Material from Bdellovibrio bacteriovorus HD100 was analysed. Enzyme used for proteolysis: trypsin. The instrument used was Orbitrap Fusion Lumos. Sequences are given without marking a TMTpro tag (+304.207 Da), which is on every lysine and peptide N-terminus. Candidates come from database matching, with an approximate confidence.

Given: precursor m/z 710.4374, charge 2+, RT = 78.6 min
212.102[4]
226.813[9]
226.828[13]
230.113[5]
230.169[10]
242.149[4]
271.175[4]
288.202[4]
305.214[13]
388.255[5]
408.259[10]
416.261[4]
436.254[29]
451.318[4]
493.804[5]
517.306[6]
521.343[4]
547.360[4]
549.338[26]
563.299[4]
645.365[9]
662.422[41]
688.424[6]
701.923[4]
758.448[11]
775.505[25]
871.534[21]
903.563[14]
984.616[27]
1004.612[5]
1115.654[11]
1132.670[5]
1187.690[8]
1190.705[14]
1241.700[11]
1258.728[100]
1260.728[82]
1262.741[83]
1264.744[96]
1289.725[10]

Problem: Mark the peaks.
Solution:
  288.202 y2 +LR
  416.261 y3 +Q
  517.306 y4 +T
  645.365 y5 +Q
  758.448 y6 +L
  871.534 y7 +L
  984.616 y8 +I
  436.254 b1 +M
  549.338 b2 +I
  662.422 b3 +L
  775.505 b4 +L
  903.563 b5 +Q
  1004.612 b6 +T
  1132.670 b7 +Q
  271.175 y2-17
  408.259 a1
  521.343 a2
  701.923 parent-17(2+)
  305.214 cleaved tag

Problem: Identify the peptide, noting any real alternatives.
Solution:
  MILLQTQLR (almost certain, 99%)